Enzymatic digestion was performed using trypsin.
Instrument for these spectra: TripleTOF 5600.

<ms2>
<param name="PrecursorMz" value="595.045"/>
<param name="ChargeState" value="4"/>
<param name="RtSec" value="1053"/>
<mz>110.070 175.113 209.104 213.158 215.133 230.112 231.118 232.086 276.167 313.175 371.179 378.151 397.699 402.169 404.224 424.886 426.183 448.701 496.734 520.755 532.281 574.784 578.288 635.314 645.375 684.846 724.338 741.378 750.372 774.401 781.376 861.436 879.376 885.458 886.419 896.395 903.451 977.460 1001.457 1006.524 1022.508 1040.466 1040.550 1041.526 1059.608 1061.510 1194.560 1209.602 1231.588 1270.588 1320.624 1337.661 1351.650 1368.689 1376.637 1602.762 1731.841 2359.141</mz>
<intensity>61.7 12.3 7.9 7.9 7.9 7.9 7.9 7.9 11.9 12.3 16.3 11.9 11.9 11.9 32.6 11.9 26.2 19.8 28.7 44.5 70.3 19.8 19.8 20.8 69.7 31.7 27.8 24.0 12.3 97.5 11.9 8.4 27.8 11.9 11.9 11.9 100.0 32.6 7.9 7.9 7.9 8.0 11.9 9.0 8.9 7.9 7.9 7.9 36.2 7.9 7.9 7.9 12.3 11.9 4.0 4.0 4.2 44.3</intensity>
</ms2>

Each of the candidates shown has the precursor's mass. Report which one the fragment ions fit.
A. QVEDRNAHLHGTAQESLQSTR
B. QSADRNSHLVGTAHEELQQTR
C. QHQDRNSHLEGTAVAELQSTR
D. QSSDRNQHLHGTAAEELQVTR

QSADRNSHLVGTAHEELQQTR, candidate B. In terms of matched b and y ions, the counts are 2 for A, 16 for B, 2 for C and 2 for D.

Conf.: confident, 99%
Fragment assignments:
ion	m/z
y2 +TR	276.167
y3 +Q	404.224
y4 +Q	532.281
y5 +L	645.375
y6 +E	774.401
y7 +E	903.451
y8 2+ +H	520.755
y11 2+ +GTA	635.314
y12 +V	1368.689
y12 2+	684.846
y13 2+ +L	741.378
y20 3+	750.372
b4	402.169
b8	896.395
b8 2+	448.701
b13	1337.661
y7-H2O	885.458
y7-NH3	886.419
y8-H2O	1022.508
y12-NH3	1351.650
b8-NH3	879.376
b9-NH3 2+	496.734
b11-NH3 2+	574.784
b13-NH3	1320.624
int(AH)	209.104
int(LV)	213.158
int(QT)	230.112
Imm-H	110.070